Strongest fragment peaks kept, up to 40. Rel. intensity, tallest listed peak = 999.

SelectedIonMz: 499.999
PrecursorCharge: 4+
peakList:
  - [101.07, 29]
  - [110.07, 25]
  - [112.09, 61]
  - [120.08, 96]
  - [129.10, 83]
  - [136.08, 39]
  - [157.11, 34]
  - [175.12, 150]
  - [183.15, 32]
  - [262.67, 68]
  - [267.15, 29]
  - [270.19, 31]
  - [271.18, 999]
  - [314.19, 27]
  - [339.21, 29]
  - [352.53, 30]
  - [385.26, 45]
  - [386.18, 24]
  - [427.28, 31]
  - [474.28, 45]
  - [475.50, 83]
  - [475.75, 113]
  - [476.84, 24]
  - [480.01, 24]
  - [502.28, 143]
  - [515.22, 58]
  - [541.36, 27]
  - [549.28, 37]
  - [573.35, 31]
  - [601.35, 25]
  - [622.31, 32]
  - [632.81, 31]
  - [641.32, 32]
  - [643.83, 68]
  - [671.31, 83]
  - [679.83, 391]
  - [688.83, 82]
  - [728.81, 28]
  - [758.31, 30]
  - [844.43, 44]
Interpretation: RIS(ph)YVQDENRDPIRR (confidence 99%)
Chemical formula: C80H134N29O29P
Calculated mass: 1995.9640 Da
Cleavages seen: 4 of 14
Organism: Homo sapiens
Precursor neutral mass: 1995.967 Da
Stretches of unproven order: R1-I2, S3-D7, E8-D11, P12-R14
Fragment ions:
imm. Q 101.07
imm. R-NH3 112.09
imm. Y 136.08
y1-H2O 157.11
y1 175.12
y4-NH3²⁺ 262.67
b2 270.19
y4²⁺ 271.18
y2-NH3 314.19
b3-H3PO4 339.21
y8³⁺ 352.53
int(NRD) 386.18
y3-NH3 427.28
precursor-H3PO4⁴⁺ 475.50
precursor-H3PO4⁴⁺ 13C 475.75
b4-H3PO4 502.28
int(DENR) 515.22
y4 541.36
b5-H3PO4 601.35
b10-H3PO4²⁺ 622.31
y10-NH3²⁺ 641.32
b11-H3PO4²⁺ 679.83
b11²⁺ 728.81
b7-H3PO4 844.43

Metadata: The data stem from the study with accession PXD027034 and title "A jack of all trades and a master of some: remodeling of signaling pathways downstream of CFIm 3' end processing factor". The sample comes from Homo sapiens. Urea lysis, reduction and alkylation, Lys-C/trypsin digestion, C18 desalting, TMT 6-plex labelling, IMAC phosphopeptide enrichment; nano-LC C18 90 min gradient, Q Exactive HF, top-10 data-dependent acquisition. Experimental condition: material: cultured cells (cell line). Mass spectrometer used: Q Exactive HF.